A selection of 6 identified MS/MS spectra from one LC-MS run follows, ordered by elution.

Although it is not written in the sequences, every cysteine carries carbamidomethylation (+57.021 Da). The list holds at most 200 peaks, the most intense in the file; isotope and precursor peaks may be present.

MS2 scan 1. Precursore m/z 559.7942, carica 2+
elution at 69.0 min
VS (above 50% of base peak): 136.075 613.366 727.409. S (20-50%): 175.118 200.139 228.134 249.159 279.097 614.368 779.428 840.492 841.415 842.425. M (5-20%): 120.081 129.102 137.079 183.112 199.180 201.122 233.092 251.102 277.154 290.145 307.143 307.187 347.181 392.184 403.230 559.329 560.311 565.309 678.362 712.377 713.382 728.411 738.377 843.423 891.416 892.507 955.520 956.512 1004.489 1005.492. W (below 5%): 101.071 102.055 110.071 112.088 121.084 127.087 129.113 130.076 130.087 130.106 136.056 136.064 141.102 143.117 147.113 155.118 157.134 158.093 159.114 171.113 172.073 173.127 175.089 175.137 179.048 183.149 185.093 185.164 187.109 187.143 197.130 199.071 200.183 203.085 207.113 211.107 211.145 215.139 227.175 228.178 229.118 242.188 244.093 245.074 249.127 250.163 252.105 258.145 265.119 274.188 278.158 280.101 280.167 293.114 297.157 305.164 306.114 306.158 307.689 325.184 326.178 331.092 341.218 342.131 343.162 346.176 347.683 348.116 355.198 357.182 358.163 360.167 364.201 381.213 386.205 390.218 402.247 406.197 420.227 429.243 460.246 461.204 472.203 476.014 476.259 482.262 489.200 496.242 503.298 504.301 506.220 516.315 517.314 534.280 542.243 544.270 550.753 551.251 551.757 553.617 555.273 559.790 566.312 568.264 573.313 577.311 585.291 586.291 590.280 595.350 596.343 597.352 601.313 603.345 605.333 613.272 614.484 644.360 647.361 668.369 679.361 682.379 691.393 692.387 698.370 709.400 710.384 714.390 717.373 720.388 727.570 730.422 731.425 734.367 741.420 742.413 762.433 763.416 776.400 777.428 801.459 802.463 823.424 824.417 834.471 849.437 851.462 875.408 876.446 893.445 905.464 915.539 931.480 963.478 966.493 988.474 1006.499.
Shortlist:
#1 YDINPIIDR - near certain, 99%
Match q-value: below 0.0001
Order taken from the database: none
Peak labels: 112.088: immonium R-17; 129.113: immonium R; 136.075: immonium Y; 137.079: immonium Y M+1; 158.093: y1-17; 175.118: y1; 183.149: internal PI-28; 199.180: internal II-28; 200.183: internal II-28 M+1; 201.122: internal DI-28; 211.145: internal PI; 227.175: internal II; 228.178: internal II M+1; 229.118: internal DI; 251.102: a2; 252.105: a2 M+1; 279.097: b2; 280.101: b2 M+1; 290.145: y2; 307.187: y5^2+; 307.689: y5^2+ M+1; 325.184: internal INP; 343.162: internal DIN; 355.198: y6-18^2+; 386.205: y3-17; 392.184: b3; 403.230: y3; 489.200: b4-17; 506.220: b4; 516.315: y4; 517.314: y4 M+1; 595.350: y5-18; 596.343: y5-17; 613.366: y5; 614.368: y5 M+1; 709.400: y6-18; 710.384: y6-17; 727.409: y6; 728.411: y6 M+1; 840.492: y7; 955.520: y8
Apparently also in the isolation window: NIIPSITYAK [z=2] - 147.113: y1; 228.134: b2; 341.218: b3; 381.213: y3; 482.262: y4; 682.379: y6; 779.428: y7; 892.507: y8

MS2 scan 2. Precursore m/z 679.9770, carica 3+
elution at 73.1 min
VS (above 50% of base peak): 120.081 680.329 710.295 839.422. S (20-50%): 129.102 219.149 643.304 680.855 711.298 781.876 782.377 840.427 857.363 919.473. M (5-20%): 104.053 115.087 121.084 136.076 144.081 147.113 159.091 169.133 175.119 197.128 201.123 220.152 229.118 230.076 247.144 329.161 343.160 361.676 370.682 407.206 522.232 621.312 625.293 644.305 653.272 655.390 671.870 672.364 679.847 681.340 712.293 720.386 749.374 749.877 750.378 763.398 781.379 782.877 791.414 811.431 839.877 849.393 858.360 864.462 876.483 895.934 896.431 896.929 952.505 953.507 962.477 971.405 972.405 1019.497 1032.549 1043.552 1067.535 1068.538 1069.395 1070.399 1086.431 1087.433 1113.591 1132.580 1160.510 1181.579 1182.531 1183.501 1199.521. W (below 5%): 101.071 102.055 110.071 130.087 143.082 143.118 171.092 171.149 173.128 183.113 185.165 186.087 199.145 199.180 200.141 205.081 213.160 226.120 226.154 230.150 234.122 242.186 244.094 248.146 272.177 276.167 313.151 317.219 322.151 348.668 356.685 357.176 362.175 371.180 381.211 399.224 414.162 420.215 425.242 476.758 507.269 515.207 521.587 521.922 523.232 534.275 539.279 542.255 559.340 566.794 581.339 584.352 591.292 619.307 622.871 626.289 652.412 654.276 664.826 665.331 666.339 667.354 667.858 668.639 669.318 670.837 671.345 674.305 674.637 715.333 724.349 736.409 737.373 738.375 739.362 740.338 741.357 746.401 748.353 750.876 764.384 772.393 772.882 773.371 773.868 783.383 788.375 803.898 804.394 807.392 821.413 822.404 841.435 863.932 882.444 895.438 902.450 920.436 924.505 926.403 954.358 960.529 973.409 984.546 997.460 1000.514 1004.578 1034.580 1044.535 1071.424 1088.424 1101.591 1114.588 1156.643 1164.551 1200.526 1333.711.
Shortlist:
#1 KPSNDTPVLDNFGMDMTR - very likely, 90%
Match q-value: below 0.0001
Order taken from the database: K1-P2, S3-D5
Peak labels: 104.053: immonium M; 120.081: immonium F; 121.084: immonium F M+1; 169.133: internal PV-28; 175.119: y1; 185.165: internal VL-28; 197.128: internal PV; 201.123: internal LD-28; 213.160: internal VL; 226.154: b2; 229.118: internal LD; 230.076: internal ND; 276.167: y2; 313.151: b6-18^2+; 343.160: internal LDN; 361.676: b7-18^2+; 362.175: b7-18^2+ M+1; 370.682: b7^2+; 371.180: b7^2+ M+1; 407.206: y3; 414.162: internal PSND; 420.215: b8^2+; 425.242: internal PVLD; 476.758: b9^2+; 515.207: internal PSNDT; 522.232: y4; 523.232: y4 M+1; 534.275: b10^2+; 539.279: internal PVLDN; 542.255: b5; 591.292: b11^2+; 625.293: b6-18; 643.304: b6; 644.305: b6 M+1; 653.272: y5; 654.276: y5 M+1; 664.826: b12^2+; 665.331: b12^2+ M+1; 674.305: precursor-17^3+; 674.637: precursor-17^3+ M+1; 710.295: y6; 711.298: y6 M+1; 740.338: y13-17^2+; 811.431: a8; 821.413: b8-18; 822.404: b8-17; 839.422: b8; 840.427: b8 M+1; 841.435: b8 M+2; 857.363: y7; 858.360: y7 M+1; 952.505: b9; 953.507: b9 M+1; 971.405: y8; 972.405: y8 M+1; 973.409: y8 M+2; 1067.535: b10; 1068.538: b10 M+1; 1086.431: y9; 1087.433: y9 M+1; 1164.551: b11-17; 1181.579: b11; 1199.521: y10; 1200.526: y10 M+1

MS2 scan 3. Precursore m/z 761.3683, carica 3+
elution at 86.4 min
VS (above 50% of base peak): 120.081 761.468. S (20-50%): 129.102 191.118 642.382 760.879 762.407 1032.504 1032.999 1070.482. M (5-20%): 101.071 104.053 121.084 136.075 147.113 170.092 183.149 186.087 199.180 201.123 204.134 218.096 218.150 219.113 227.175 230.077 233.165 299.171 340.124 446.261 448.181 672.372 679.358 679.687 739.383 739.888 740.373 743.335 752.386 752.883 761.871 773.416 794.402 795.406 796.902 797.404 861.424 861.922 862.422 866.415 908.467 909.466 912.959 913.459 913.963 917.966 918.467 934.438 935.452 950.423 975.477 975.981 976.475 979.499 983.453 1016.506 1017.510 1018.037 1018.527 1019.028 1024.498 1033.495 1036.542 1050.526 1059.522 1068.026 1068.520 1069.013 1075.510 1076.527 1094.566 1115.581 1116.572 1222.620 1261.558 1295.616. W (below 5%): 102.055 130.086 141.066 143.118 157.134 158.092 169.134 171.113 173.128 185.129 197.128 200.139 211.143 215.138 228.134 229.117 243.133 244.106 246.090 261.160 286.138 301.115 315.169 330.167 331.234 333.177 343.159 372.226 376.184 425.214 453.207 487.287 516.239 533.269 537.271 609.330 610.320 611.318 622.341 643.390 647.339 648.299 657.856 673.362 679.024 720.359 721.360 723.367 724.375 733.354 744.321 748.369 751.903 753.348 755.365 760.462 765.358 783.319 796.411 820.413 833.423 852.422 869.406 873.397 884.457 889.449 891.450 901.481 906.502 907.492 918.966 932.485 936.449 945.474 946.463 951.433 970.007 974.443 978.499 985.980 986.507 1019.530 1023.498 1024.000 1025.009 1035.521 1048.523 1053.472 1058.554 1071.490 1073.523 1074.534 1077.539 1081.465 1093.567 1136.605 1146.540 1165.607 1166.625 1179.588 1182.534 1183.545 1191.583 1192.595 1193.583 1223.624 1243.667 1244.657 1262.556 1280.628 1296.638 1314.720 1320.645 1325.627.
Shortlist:
#1 FANDLEDYAKVDQMPVLEGK - near certain, 99%
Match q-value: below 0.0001
Order taken from the database: N3-D4, P15-V16
Peak labels: 101.071: immonium Q; 102.055: immonium E; 104.053: immonium M; 120.081: immonium F; 121.084: immonium F M+1; 129.102: y1-18; 130.086: y1-17; 136.075: immonium Y; 147.113: y1; 158.092: internal AN-28; 169.134: internal PV-28; 186.087: internal AN; 191.118: a2; 197.128: internal PV; 200.139: internal AK; 201.123: internal DL-28; 204.134: y2; 215.138: internal LE-28; 219.113: b2; 229.117: internal DL; 230.077: internal ND; 243.133: internal LE; 301.115: internal AND; 315.169: y3-18; 333.177: y3; 343.159: internal NDL; 446.261: y4; 448.181: b4; 622.341: y11^2+; 642.382: y6; 643.390: y6 M+1; 657.856: y12^2+; 739.383: y13^2+; 739.888: y13^2+ M+1; 755.365: precursor-18^3+; 773.416: y7; 796.902: y14^2+; 797.404: y14^2+ M+1; 852.422: y15-18^2+; 861.424: y15^2+; 861.922: y15^2+ M+1; 862.422: y15^2+ M+2; 884.457: y8-17; 901.481: y8; 917.966: y16^2+; 918.467: y16^2+ M+1; 918.966: y16^2+ M+2; 975.477: b17^2+; 975.981: b17^2+ M+1; 976.475: b17^2+ M+2; 1016.506: y9; 1023.498: y18-18^2+; 1024.000: y18-18^2+ M+1; 1024.498: y18-18^2+ M+2; 1032.504: y18^2+; 1032.999: y18^2+ M+1; 1033.495: y18^2+ M+2; 1068.026: y19^2+; 1068.520: y19^2+ M+1; 1069.013: y19^2+ M+2; 1115.581: y10; 1243.667: y11; 1314.720: y12
Apparently also in the isolation window: GLQQWIAGYNEIK [z=2] - 171.113: b2; 299.171: b3; 723.367: y6; 794.402: y7; 907.492: y8; 1017.510: b9; 1093.567: y9

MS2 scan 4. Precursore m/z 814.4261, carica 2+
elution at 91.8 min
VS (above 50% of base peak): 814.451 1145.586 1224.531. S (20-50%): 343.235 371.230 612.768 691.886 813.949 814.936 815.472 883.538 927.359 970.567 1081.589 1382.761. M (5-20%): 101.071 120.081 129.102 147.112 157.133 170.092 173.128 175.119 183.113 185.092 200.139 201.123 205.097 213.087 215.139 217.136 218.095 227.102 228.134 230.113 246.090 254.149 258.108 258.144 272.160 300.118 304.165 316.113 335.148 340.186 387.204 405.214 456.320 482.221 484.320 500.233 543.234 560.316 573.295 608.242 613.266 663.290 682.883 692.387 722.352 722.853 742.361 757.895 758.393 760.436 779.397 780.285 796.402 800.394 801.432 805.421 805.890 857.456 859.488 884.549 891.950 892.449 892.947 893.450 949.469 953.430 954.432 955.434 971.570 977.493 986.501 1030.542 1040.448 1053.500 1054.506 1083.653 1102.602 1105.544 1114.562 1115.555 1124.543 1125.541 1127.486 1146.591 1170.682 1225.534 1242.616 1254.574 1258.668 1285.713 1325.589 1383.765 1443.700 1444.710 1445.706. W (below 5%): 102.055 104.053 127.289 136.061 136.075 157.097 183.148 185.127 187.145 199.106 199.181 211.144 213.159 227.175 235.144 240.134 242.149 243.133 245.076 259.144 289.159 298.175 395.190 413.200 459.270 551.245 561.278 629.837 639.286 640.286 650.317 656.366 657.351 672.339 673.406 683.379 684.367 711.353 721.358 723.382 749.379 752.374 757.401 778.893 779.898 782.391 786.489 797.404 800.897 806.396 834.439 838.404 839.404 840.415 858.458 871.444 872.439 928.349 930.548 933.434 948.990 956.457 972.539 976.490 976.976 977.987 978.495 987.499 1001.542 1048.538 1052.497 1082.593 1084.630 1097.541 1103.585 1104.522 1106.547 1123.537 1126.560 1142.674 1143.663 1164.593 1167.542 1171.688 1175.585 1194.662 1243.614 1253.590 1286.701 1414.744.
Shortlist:
#1 NMPDSLSPLLTAVNR - near certain, 99%
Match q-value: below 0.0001
Order taken from the database: A12-V13
Peak labels: 104.053: immonium M; 175.119: y1; 218.095: a2; 246.090: b2; 289.159: y2; 459.270: y4; 560.316: y5; 656.366: y6-17; 673.406: y6; 682.883: y13-18^2+; 683.379: y13-18^2+ M+1; 691.886: y13^2+; 692.387: y13^2+ M+1; 757.401: y14^2+; 786.489: y7; 805.421: precursor-18^2+; 883.538: y8; 884.549: y8 M+1; 970.567: y9; 971.570: y9 M+1; 1083.653: y10; 1170.682: y11; 1171.688: y11 M+1; 1285.713: y12; 1382.761: y13; 1383.765: y13 M+1
Apparently also in the isolation window: ITGVIPVDLAVEQM[+15.9949]K [z=2] - 147.112: y1; 215.139: b2; 272.160: b3; 371.230: b4; 650.317: y5; 721.358: y6; 834.439: y7; 949.469: y8; 1048.538: y9; 1145.586: y10; 1258.668: y11

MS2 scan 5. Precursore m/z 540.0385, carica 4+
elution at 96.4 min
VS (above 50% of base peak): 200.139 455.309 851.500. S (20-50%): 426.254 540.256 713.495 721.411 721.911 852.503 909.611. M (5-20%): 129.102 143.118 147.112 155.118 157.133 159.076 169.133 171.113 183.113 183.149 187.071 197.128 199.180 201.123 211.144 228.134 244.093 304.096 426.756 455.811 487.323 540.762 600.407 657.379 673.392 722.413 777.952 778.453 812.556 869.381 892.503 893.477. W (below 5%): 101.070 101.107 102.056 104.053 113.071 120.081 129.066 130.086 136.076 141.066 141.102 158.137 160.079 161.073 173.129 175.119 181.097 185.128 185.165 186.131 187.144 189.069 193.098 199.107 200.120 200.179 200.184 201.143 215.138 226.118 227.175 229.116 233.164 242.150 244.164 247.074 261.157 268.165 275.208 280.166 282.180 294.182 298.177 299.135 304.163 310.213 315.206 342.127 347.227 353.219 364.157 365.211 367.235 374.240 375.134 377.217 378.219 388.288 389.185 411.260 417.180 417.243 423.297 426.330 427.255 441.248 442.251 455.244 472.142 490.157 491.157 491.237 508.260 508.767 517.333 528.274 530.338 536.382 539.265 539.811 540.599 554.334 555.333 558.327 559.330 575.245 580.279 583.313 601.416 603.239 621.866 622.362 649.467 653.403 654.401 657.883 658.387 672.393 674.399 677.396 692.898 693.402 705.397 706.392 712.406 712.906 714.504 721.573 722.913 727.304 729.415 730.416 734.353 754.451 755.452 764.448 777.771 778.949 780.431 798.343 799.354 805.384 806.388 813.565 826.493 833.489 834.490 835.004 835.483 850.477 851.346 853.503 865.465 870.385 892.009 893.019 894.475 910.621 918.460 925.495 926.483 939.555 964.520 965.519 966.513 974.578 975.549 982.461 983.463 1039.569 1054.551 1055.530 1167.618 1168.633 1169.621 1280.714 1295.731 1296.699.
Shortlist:
#1 DAGMDILGAAFRPIPDELKK - near certain, 99%
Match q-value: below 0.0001
Order taken from the database: D1-A2, F11-R12, P13-I14, P15-D16
Peak labels: 101.107: immonium K; 102.056: immonium E; 104.053: immonium M; 120.081: immonium F; 129.102: y1-18; 130.086: y1-17; 147.112: y1; 159.076: a2; 160.079: a2 M+1; 187.071: b2; 244.093: b3; 275.208: y2; 365.211: y6^2+; 375.134: b4; 388.288: y3; 490.157: b5; 491.157: b5 M+1; 517.333: y4; 575.245: a6; 603.239: b6; 621.866: y10^2+; 622.362: y10^2+ M+1; 657.379: y11^2+; 657.883: y11^2+ M+1; 658.387: y11^2+ M+2; 692.898: y12^2+; 693.402: y12^2+ M+1; 712.406: y13-18^2+; 712.906: y13-18^2+ M+1; 721.411: y13^2+; 721.911: y13^2+ M+1; 722.413: y13^2+ M+2; 722.913: y13^2+ M+3; 729.415: y6; 730.416: y6 M+1; 777.952: y14^2+; 778.453: y14^2+ M+1; 778.949: y14^2+ M+2; 834.490: y15^2+; 892.009: y16^2+; 892.503: y16^2+ M+1; 939.555: y8; 1295.731: y11-18
Apparently also in the isolation window: GIPVILLLNK [z=2] - 171.113: b2; 261.157: y2; 268.165: b3; 367.235: b4; 374.240: y3; 487.323: y4; 600.407: y5; 713.495: y6; 812.556: y7; 909.611: y8

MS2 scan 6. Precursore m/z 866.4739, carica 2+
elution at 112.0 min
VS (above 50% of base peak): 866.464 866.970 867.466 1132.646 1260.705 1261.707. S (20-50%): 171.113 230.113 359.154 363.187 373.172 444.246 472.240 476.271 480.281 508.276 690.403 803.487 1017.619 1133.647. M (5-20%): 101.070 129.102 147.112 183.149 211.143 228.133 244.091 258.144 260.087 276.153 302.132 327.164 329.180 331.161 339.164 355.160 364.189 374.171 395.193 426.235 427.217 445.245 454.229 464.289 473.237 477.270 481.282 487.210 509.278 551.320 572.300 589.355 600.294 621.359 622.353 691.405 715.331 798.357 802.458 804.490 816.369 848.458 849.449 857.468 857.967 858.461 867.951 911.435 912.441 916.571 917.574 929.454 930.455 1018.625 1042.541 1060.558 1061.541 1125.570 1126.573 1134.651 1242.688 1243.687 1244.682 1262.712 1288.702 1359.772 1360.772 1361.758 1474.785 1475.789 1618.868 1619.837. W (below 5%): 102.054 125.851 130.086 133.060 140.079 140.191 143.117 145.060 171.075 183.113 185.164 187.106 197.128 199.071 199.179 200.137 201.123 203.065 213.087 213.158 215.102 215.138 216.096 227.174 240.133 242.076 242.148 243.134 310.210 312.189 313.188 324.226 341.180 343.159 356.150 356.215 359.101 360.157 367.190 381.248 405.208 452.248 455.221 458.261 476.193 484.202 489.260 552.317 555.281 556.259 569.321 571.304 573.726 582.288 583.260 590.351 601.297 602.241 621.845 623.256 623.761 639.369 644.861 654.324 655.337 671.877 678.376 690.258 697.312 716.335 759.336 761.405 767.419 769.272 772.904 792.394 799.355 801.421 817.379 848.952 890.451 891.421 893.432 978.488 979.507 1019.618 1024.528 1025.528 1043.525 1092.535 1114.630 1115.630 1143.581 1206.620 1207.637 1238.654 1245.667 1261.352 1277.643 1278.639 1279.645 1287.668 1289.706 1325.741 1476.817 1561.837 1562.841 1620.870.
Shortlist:
#1 IGSDVQDTLITILSEK - near certain, 99%
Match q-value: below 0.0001
Order taken from the database: I1-G2
Peak labels: 101.070: immonium Q; 102.054: immonium E; 129.102: y1-18; 130.086: y1-17; 143.117: a2; 145.060: internal GS; 147.112: y1; 171.113: b2; 183.113: internal LS-18; 187.106: internal DV-28; 197.128: internal TL-18; 199.179: internal LI-28; 200.137: internal VQ-28; 201.123: internal LS; 203.065: internal SD; 215.102: internal DV; 215.138: internal TL; 216.096: internal QD-28; 227.174: internal LI; 228.133: internal VQ; 240.133: b3-18; 242.076: internal GSD-18; 244.091: internal QD; 258.144: b3; 260.087: internal GSD; 276.153: y2; 302.132: internal SDV; 343.159: internal DVQ; 355.160: b4-18; 359.154: internal GSDV; 360.157: internal GSDV M+1; 363.187: y3; 364.189: y3 M+1; 373.172: b4; 374.171: b4 M+1; 444.246: a5; 445.245: a5 M+1; 454.229: b5-18; 458.261: y4-18; 472.240: b5; 476.271: y4; 477.270: y4 M+1; 572.300: a6; 582.288: b6-18; 589.355: y5; 600.294: b6; 601.297: b6 M+1; 621.845: y11-18^2+; 671.877: y12-17^2+; 690.403: y6; 691.405: y6 M+1; 697.312: b7-18; 715.331: b7; 716.335: b7 M+1; 772.904: y14-17^2+; 798.357: b8-18; 799.355: b8-18 M+1; 801.421: y15-17^2+; 803.487: y7; 804.490: y7 M+1; 816.369: b8; 817.379: b8 M+1; 857.468: precursor-18^2+; 857.967: precursor-18^2+ M+1; 858.461: precursor-18^2+ M+2; 916.571: y8; 917.574: y8 M+1; 929.454: b9; 930.455: b9 M+1; 1017.619: y9; 1018.625: y9 M+1; 1024.528: b10-18; 1025.528: b10-18 M+1; 1042.541: b10; 1114.630: y10-18; 1115.630: y10-18 M+1; 1125.570: b11-18; 1126.573: b11-18 M+1; 1132.646: y10; 1133.647: y10 M+1; 1134.651: y10 M+2; 1143.581: b11; 1238.654: b12-18; 1242.688: y11-18; 1243.687: y11-17; 1244.682: y11-17 M+1; 1260.705: y11; 1261.707: y11 M+1; 1262.712: y11 M+2; 1359.772: y12; 1360.772: y12 M+1; 1561.837: y14; 1562.841: y14 M+1

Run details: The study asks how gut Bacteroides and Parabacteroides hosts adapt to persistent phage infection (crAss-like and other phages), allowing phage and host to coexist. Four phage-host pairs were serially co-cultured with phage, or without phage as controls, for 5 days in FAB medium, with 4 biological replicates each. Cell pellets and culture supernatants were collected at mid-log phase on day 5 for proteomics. Digestion enzyme: trypsin. How were the spectra acquired? On Orbitrap Exploris 480, using HCD.